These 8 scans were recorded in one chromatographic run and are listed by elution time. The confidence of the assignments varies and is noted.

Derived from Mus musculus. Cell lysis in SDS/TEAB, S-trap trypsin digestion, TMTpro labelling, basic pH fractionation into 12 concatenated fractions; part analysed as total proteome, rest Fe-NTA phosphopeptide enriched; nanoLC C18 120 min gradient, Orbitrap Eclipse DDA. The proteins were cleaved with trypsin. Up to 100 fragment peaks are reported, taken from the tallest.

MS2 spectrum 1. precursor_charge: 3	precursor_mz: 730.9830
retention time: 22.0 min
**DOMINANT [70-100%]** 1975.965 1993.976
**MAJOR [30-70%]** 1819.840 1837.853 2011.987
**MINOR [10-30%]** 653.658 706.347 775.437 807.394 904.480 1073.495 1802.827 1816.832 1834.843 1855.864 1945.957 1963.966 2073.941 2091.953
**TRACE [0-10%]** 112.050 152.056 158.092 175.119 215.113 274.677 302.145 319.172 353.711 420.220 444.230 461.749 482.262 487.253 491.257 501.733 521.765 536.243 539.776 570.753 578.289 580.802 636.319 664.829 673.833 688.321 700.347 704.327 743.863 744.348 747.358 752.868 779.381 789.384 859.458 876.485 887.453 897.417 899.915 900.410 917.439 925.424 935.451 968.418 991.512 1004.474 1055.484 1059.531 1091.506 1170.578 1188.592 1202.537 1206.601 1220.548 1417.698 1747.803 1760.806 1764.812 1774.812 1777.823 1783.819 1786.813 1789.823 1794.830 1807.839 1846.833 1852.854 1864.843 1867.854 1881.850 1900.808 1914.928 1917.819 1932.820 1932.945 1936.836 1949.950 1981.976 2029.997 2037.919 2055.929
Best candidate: [+304.2071]-SRTGS[+79.9663]ESS[+79.9663]QTGASATSGR
Certainty: 75%
Not ruled out: [+304.2071]-SRTGS[+79.9663]ESSQT[+79.9663]GASATSGR (10%); [+304.2071]-SRTGS[+79.9663]ES[+79.9663]SQTGASATSGR (10%)
Protein: Eukaryotic translation initiation factor 4B (Eif4b, Q8BGD9)
Neutral mass: 2189.927 Da
Annotation (top candidate):
y(1)-NH3	158.092
y(1)	175.119
y(2)-NH3	215.113
b(2)++	274.677
y(3)-NH3	302.145
y(3)	319.172
b(4)++	353.711
y(4)	420.220
y(5)	491.257
b(6)++	501.733
b(7)-H2O++	536.243
y(6)	578.289
y(8)	706.347
b(5)-H3PO4	775.437
y(9)-H2O	789.384
y(9)	807.394
b(6)-H3PO4	904.480
y(10)-H2O	917.439
y(10)	935.451
b(7)-H3PO4	991.512
y(11)-H3PO4	1004.474
y(12)-H3PO4	1091.506
y(13)-H3PO4	1220.548

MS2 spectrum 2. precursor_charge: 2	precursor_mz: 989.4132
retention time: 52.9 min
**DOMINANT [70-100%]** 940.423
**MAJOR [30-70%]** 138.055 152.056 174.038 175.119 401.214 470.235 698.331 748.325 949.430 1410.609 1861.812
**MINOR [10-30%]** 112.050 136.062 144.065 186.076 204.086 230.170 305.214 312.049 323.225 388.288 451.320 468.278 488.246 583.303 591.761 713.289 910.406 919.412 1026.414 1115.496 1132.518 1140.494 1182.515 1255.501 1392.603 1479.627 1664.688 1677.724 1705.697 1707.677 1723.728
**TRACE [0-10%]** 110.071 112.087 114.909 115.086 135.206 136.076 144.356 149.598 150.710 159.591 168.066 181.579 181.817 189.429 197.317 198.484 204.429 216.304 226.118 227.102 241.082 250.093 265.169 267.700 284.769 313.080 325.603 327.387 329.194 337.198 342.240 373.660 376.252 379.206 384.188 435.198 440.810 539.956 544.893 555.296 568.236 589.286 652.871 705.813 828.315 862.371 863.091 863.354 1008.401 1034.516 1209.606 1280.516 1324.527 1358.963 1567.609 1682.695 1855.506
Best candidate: [+304.2071]-YDDYRDYDS[+79.9663]PER
Certainty: 99%
Not ruled out: n/a
Elemental formula: C76[13C]7H118N19[15N]2O33P
Bonds covered: 7 of 11
Protein: RNA-binding protein 5 (Rbm5, Q91YE7)
Neutral mass: 1976.812 Da
Annotation:
imm R-NH3	112.087
imm Y	136.076
y(1)	175.119
intact tag	305.214
y(3)-NH3	384.188
y(3)	401.214
int DYR	435.198
b(1)	468.278
y(4)-H3PO4	470.235
b(2)	583.303
y(9)-H3PO4++	591.761
b(3)	698.331
b(8)++	705.813
y(6)-H3PO4	748.325
y(7)-H3PO4	863.354
precursor-H3PO4++	940.423
b(6)-NH3	1115.496
b(6)	1132.518
y(9)-H3PO4	1182.515
b(8)-H2O	1392.603
b(8)	1410.609
b(9)-H3PO4	1479.627

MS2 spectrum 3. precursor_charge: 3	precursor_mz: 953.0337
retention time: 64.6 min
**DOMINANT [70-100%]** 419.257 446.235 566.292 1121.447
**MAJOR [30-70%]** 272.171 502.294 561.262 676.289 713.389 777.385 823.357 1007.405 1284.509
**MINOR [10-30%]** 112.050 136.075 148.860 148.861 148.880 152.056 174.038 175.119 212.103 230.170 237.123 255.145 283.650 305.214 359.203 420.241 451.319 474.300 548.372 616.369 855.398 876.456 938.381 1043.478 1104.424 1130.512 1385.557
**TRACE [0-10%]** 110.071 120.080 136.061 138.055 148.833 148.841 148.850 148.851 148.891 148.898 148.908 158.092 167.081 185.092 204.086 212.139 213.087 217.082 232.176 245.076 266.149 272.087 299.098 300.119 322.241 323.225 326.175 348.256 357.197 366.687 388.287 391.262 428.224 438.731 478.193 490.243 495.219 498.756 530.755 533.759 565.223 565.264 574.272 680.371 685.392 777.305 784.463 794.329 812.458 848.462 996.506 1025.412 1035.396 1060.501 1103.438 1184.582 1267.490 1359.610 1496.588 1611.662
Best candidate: [+304.2071]-NM[+15.9949]PNVS[+79.9663]DSETYNS[+79.9663]DFDDSSPR
Certainty: 95%
Not ruled out: n/a
Elemental formula: C104[13C]7H168N28[15N]2O52P2S
Bonds covered: 12 of 20
Protein: Deoxynucleotidyltransferase terminal-interacting protein 2 (Dnttip2, Q8R2M2)
Neutral mass: 2856.079 Da
Annotation:
imm F	120.080
imm Y	136.075
y(1)-NH3	158.092
int SP-H2O	167.081
y(1)	175.119
int SP	185.092
int PN	212.103
int SE	217.082
y(2)-NH3	255.145
y(2)	272.171
intact tag	305.214
y(3)	359.203
a(1)	391.262
b(1)	419.257
y(4)-H2O	428.224
y(4)	446.235
b(2)-CH4SO	502.294
y(5)	561.262
b(2)	566.292
y(6)	676.289
b(4)-CH4SO	713.389
b(4)	777.385
b(5)-CH4SO	812.458
y(7)	823.357
a(5)	848.462
b(5)	876.456
y(8)	938.381
y(9)-H3PO4	1007.405
b(7)-H3PO4	1060.501
y(10)-H3PO4	1121.447
y(11)-H3PO4	1284.509
y(12)-H3PO4	1385.557

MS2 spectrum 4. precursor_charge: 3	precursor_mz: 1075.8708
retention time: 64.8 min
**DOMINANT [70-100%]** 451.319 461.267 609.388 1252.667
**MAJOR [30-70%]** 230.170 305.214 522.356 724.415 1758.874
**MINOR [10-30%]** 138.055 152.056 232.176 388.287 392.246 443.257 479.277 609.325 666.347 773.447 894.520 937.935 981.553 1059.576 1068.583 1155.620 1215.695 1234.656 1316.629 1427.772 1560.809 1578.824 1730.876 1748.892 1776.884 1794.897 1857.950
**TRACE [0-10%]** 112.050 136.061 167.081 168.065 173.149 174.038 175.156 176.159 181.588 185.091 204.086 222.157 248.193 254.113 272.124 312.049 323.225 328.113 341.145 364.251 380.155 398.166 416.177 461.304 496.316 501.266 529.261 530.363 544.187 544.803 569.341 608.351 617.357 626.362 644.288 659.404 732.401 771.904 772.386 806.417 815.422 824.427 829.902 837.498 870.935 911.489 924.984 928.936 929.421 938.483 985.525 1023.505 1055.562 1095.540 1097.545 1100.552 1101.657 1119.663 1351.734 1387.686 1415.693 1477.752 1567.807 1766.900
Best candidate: [+304.2071]-SS[+79.9663]PK[+304.2071]ENPDDSEVPSSSGIDSAK[+304.2071]
Certainty: 95%
Not ruled out: n/a
Elemental formula: C114[13C]21H221N28[15N]6O53P
Bonds covered: 17 of 21
Protein: General transcription factor IIIC, polypeptide 3 (Gtf3c3, Q3TMP1)
Neutral mass: 3224.591 Da
Annotation:
int PS-H2O	167.081
int PS	185.091
int PSS-H2O	254.113
int PSS	272.124
intact tag	305.214
int PDD	328.113
int ENP	341.145
a(1)	364.251
b(1)	392.246
int PSSSG	416.177
y(1)	451.319
b(2)-H3PO4	461.267
y(2)	522.356
int PSSSGI	529.261
int PK[+304.2071]	530.363
int PDDSE	544.187
b(4)++	544.803
b(5)++	609.325
y(3)	609.388
b(6)-H3PO4++	617.357
int PK[+304.2071]E	659.404
b(6)++	666.347
y(4)	724.415
b(8)++	772.386
int PK[+304.2071]EN	773.447
b(10)-H3PO4++	824.427
b(9)++	829.902
y(5)	837.498
y(6)	894.520
b(11)-H2O++	928.936
b(11)-NH3++	929.421
b(11)++	937.935
b(12)-H3PO4++	938.483
y(7)	981.553
int PK[+304.2071]ENPD	985.525
y(8)	1068.583
b(5)-H3PO4	1119.663
y(9)	1155.620
y(10)-H2O	1234.656
y(10)	1252.667
y(11)	1351.734
b(9)-H3PO4	1560.809
y(13)	1567.807
b(11)-H3PO4	1776.884

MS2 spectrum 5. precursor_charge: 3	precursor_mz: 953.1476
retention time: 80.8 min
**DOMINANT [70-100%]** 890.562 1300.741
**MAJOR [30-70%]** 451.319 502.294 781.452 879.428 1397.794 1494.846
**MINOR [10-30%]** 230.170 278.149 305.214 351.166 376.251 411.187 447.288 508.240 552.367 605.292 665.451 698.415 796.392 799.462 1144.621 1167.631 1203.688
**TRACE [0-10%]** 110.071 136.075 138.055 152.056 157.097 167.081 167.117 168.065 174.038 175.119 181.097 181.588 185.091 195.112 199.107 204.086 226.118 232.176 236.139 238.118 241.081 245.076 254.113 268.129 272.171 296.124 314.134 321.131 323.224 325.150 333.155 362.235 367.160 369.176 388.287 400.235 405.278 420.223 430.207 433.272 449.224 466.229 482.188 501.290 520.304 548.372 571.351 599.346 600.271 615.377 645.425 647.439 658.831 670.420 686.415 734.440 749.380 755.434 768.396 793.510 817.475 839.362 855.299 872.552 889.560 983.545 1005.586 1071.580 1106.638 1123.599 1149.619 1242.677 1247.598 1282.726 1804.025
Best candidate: [+304.2071]-GAS[+79.9663]PVTPSTT[+79.9663]PPPPTDPQLTK[+304.2071]
Certainty: 75%
Not ruled out: [+304.2071]-GAS[+79.9663]PVTPST[+79.9663]TPPPPTDPQLTK[+304.2071] (20%)
Protein: Centrosomal protein of 170 kDa protein B (Cep170b, Q80U49)
Neutral mass: 2856.421 Da
Annotation (top candidate):
int PS-CO	157.097
int PS-H2O	167.081
int PP-CO	167.117
int TP-H2O	181.097
int PS	185.091
int PP	195.112
int TP	199.107
int PQ	226.118
int PTD-H2O	296.124
intact tag	305.214
int PTD	314.134
b(1)	362.235
a(2)	405.278
int PPTD	411.187
b(2)	433.272
y(1)	451.319
b(3)-H3PO4	502.294
int PPPTD	508.240
y(2)	552.367
b(4)-H3PO4	599.346
b(3)	600.271
int PPPPTD	605.292
y(3)-H2O	647.439
y(3)	665.451
b(5)-H3PO4	698.415
a(5)	768.396
y(4)	793.510
b(5)	796.392
b(6)-H3PO4	799.462
y(5)-H2O	872.552
b(6)-H2O	879.428
y(5)	890.562
b(8)-H3PO4	983.545
y(6)	1005.586
y(7)	1106.638
y(8)	1203.688
y(9)-H2O	1282.726
y(9)	1300.741
y(10)	1397.794
y(11)	1494.846

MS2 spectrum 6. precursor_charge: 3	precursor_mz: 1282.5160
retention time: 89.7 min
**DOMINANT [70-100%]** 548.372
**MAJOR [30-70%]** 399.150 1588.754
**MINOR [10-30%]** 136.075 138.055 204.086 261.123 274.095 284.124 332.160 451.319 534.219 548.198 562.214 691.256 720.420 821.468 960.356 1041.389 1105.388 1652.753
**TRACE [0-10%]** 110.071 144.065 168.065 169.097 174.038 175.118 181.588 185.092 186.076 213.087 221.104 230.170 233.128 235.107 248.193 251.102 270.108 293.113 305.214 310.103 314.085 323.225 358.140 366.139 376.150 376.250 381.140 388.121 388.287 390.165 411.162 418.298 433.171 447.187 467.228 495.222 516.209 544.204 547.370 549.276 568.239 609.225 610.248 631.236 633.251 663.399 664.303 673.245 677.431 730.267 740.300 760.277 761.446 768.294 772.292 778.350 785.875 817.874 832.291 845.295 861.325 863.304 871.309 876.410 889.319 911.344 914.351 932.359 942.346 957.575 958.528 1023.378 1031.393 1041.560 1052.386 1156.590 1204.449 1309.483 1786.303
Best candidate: [+42.0106]-SYPADDYES[+79.9663]EAAYDPYAYPGDYDM[+15.9949]HTGDPK[+304.2071]
Certainty: 55%
Not ruled out: [+42.0106]-SYPADDYESEAAY[+79.9663]DPYAYPGDYDM[+15.9949]HTGDPK[+304.2071] (10%); [+42.0106]-SYPADDYESEAAYDPYAY[+79.9663]PGDYDM[+15.9949]HTGDPK[+304.2071] (10%); [+42.0106]-SYPADDYESEAAYDPY[+79.9663]AYPGDYDM[+15.9949]HTGDPK[+304.2071] (10%)
Protein: Eukaryotic translation initiation factor 3 subunit L (Eif3l, Q8QZY1)
Neutral mass: 3844.526 Da
Annotation (top candidate):
imm H	110.071
imm Y	136.075
int PGD	270.108
int PAD	284.124
b(2)	293.113
intact tag	305.214
int YPA	332.160
int YDP	376.150
b(3)	390.165
int PADD	399.150
int HTGD	411.162
int YPGD	433.171
int YPAD	447.187
y(1)	451.319
int PYAY	495.222
int PGDYD	548.198
y(2)	548.372
int PADDY	562.214
y(3)	663.399
b(6)-H2O	673.245
b(6)	691.256
y(4)	720.420
y(11)++	778.350
y(12)-H2O++	817.874
y(5)	821.468
y(6)	958.528
y(7)-CH4SO	1041.560
b(9)-H3PO4	1052.386
y(8)-CH4SO	1156.590
y(12)-CH4SO	1588.754
y(12)	1652.753

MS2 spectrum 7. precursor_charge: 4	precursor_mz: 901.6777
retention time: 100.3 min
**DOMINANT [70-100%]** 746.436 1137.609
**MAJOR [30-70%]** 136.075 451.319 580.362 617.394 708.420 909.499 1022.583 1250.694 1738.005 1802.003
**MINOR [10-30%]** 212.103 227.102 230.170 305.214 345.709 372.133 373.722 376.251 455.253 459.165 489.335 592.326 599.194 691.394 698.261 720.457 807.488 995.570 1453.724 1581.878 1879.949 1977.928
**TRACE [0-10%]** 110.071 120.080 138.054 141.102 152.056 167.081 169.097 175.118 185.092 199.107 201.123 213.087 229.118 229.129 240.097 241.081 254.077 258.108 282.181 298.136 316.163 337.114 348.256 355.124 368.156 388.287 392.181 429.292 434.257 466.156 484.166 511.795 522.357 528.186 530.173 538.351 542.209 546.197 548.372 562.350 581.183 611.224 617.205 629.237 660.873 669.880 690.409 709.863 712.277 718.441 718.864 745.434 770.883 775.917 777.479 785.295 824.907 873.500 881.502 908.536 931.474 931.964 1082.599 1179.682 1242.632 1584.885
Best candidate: [+304.2071]-AIQEYIDLSS[+79.9663]DTEDVSPNC[+57.0215]SSTVQEK[+304.2071]
Certainty: 35%
Not ruled out: [+304.2071]-AIQEYIDLSSDTEDVS[+79.9663]PNC[+57.0215]SSTVQEK[+304.2071] (30%); [+304.2071]-AIQEYIDLSSDT[+79.9663]EDVSPNC[+57.0215]SSTVQEK[+304.2071] (20%); [+304.2071]-AIQEYIDLS[+79.9663]SDTEDVSPNC[+57.0215]SSTVQEK[+304.2071] (15%)
Protein: SWI/SNF-related matrix-associated actin-dependent regulator of chromatin subfamily A containing DEAD/H box 1 (Smarcad1, Q04692)
Neutral mass: 3602.682 Da
Annotation (top candidate):
imm Y	136.075
int SP-H2O	167.081
int SP	185.092
int LS	201.123
int PN	212.103
int ID	229.118
int QE-H2O	240.097
int QE	258.108
intact tag	305.214
y(3)-H2O++	345.709
a(1)	348.256
int PNC[+57.0215]	372.133
b(1)	376.251
int YID	392.181
y(1)	451.319
int SPNC[+57.0215]	459.165
b(2)	489.335
int PNC[+57.0215]SS	546.197
y(2)-H2O	562.350
y(2)	580.362
b(3)	617.394
y(3)-H2O	690.409
y(3)-NH3	691.394
y(3)	708.420
a(4)	718.441
b(4)	746.436
y(11)++	770.883
y(4)	807.488
a(5)	881.502
y(5)	908.536
b(5)	909.499
y(6)	995.570
b(6)	1022.583
y(7)	1082.599
b(7)	1137.609
y(8)	1242.632
b(8)	1250.694
y(10)	1453.724

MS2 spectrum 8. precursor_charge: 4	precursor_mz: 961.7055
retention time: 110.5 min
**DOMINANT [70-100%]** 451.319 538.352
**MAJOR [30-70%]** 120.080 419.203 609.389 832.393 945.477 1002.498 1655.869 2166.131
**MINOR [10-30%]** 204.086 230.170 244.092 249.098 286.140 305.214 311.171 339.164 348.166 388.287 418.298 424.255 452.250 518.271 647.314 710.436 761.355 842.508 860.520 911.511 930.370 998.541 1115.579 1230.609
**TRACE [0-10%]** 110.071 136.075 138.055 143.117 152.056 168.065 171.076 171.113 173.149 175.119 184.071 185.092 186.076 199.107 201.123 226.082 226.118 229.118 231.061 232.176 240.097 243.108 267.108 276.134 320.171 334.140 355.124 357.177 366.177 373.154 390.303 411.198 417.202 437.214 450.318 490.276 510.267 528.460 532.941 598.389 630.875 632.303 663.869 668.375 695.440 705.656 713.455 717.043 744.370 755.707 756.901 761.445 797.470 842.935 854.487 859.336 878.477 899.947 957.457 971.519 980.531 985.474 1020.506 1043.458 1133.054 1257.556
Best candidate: [+42.0106]-S[+79.9663]HVAVENALGLDQQFAGLDLNSSDNQSGGSTASK[+304.2071]
Certainty: 99%
Not ruled out: n/a
Elemental formula: C151[13C]7H253N44[15N]2O63P
Bonds covered: 12 of 33
Protein: ATP-dependent RNA helicase DDX3X (Ddx3x, Q62167)
Neutral mass: 3842.793 Da
Annotation:
imm H	110.071
imm F	120.080
int VA-CO	143.117
int VA	171.113
int VE-CO	201.123
int EN-H2O	226.082
int VE	229.118
int NQ	243.108
int EN	244.092
b(2)-H3PO4	249.098
int QF	276.134
int GLD	286.140
intact tag	305.214
b(3)-H3PO4	348.166
int LDQ	357.177
b(6)++	373.154
b(4)-H3PO4	419.203
y(1)	451.319
b(5)-H3PO4	518.271
y(2)	538.352
y(3)	609.389
b(6)-H3PO4	647.314
y(4)	710.436
b(7)-H3PO4	761.355
y(5)	797.470
b(8)-H3PO4	832.393
y(6)	854.487
b(7)	859.336
y(7)	911.511
b(8)	930.370
b(9)-H3PO4	945.477
precursor-NH3++++	957.457
y(8)-H2O	980.531
y(8)	998.541
b(10)-H3PO4	1002.498
b(9)	1043.458
b(11)-H3PO4	1115.579
b(12)-H3PO4	1230.609